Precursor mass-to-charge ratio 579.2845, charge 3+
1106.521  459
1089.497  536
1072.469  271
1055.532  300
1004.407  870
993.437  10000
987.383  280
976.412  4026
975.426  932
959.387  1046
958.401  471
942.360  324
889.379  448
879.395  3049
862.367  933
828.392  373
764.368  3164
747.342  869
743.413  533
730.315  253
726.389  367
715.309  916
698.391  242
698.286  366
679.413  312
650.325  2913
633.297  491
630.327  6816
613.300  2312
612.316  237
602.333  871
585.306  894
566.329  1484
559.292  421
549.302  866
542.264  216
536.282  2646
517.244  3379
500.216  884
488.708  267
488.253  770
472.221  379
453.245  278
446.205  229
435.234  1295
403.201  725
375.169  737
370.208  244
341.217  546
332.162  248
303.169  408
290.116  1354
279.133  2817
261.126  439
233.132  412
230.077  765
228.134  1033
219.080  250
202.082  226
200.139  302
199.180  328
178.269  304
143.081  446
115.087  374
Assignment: AAM(+15.99)LNLINDNNTRPY
Reliability: confident
Mods: oxidation on M3
Calculated mass: 1734.8359 Da
Error: -2.4 ppm
Share of listed intensity explained: 86%
Cleavages seen: 12 of 14
From protein: Condensin complex subunit 3 (YCG1, Q06680)
Peptide ends: one end was not made by the enzyme
Order taken from the database: P14-Y15
Ion assignments:
115.087	a2
143.081	b2
200.139	LN-CO internal
202.082	ND-CO internal
219.080	AM(+15.99) internal
228.134	LN internal
230.077	ND internal
233.132	M(+15.99)L-CO internal
261.126	M(+15.99)L internal
279.133	y2
290.116	b3
332.162	AM(+15.99)L internal
341.217	LNL internal
375.169	M(+15.99)LN internal
403.201	b4
435.234	y3
446.205	AM(+15.99)LN internal
453.245	b5-CH4SO
488.253	M(+15.99)LNL internal
488.708	y8-NH3 2+
500.216	b5-NH3
517.244	b5
536.282	y4
566.329	b6-CH4SO
602.333	a6
612.316	b6-H2O
613.300	b6-NH3
630.327	b6
633.297	y5-NH3
650.325	y5
679.413	b7-CH4SO
726.389	b7-NH3
743.413	b7
747.342	y6-NH3
764.368	y6
862.367	y7-NH3
879.395	y7
975.426	y8-H2O
976.412	y8-NH3
993.437	y8
1089.497	y9-NH3
1106.521	y9

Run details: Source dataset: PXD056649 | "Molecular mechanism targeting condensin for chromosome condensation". Organism of origin: Saccharomyces cerevisiae. Purified proteins crosslinked with BS3 (or EDC/NHS), resolved by SDS-PAGE, bands reduced, alkylated, digested with GluC plus trypsin or trypsin only; EASY-Spray 50 cm C18 nanoLC, Orbitrap Fusion Lumos, high/high MS and MS2 in Orbitrap. The sample: material: recombinant Sgo1 (350-590) with Ycg1 (6-932, delta 499-555)-Brn1 (384-529); treatment: BS3 crosslinking; extract: gel band, trypsin digest. The sample was digested using trypsin. Instrument for these spectra: Orbitrap Fusion Lumos.